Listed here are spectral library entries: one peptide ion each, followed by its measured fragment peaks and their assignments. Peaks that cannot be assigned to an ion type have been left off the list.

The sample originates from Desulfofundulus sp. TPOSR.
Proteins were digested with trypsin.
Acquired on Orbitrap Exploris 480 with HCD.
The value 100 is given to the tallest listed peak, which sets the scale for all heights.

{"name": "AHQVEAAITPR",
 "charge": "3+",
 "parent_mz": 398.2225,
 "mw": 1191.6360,
 "peak_list": [[101.072, 16, "immonium Q"], [102.055, 49, "immonium E"], [110.072, 44, "immonium H"], [112.088, 59, "immonium R-17"], [157.110, 24, "y1-18"], [158.094, 19, "y1-17"], [175.119, 100, "y1"], [178.108, 15, "y3-18^2"], [209.105, 32, "b2"], [255.148, 31, "y2-17"], [337.162, 55, "b3"], [373.222, 90, "y3"], [392.220, 21, "precursor-18^3"], [392.552, 62, "precursor-17^3"], [436.231, 36, "b4"], [486.306, 86, "y4"], [509.778, 23, "b10^2"], [557.343, 38, "y5"], [565.272, 62, "b5"], [628.384, 40, "y6"], [636.318, 65, "b6"], [707.345, 31, "b7"]]}
Assignment confidence: 99%

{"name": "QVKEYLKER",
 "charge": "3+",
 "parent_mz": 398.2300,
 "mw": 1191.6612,
 "peak_list": [[101.071, 1, "a1"], [102.055, 2, "immonium E"], [136.076, 13, "immonium Y"], [175.120, 11, "y1"], [200.141, 4, "a2"], [208.120, 5, "y3-17^2"], [210.124, 3, "b2-18"], [216.634, 4, "y3^2"], [273.176, 3, "y4^2"], [304.162, 17, "y2"], [315.667, 2, "b5-18^2"], [338.222, 1, "b3-18"], [339.203, 1, "b3-17"], [354.708, 7, "y5^2"], [392.226, 80, "precursor-18^3"], [392.556, 100, "precursor-17^3"], [410.224, 5, "y6-18^2"], [415.234, 3, "y3-17"], [419.228, 3, "y6^2"], [432.258, 41, "y3"], [467.263, 2, "b4-18"], [468.248, 10, "b4-17"], [474.763, 4, "y7-17^2"], [483.276, 14, "y7^2"], [528.322, 1, "y4-17"], [532.808, 2, "y8^2"], [545.344, 11, "y4"], [630.327, 3, "b5-18"], [631.314, 11, "b5-17"], [708.406, 7, "y5"], [743.414, 1, "b6-18"], [837.452, 6, "y6"]]}
Assignment confidence: 99%

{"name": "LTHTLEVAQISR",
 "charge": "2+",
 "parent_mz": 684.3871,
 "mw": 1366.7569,
 "peak_list": [[110.072, 62, "immonium H"], [175.119, 25, "y1"], [239.115, 32, "int TH"], [334.191, 15, "b3-18"], [352.200, 20, "b3"], [453.248, 15, "b4"], [503.292, 7, "y4"], [548.320, 7, "b5-18"], [568.317, 83, "y10-18^2"], [574.335, 27, "y5"], [577.323, 100, "y10^2"], [618.840, 23, "y11-18^2"], [627.847, 15, "y11^2"], [656.372, 12, "y6-17"], [673.402, 30, "y6"], [675.384, 51, "precursor-18^2"], [675.873, 21, "precursor-17^2"], [695.375, 10, "b6"], [802.442, 56, "y7"], [915.531, 67, "y8"], [998.564, 11, "y9-18"], [1016.576, 100, "y9"], [1153.635, 15, "y10"]]}
Assignment confidence: 99%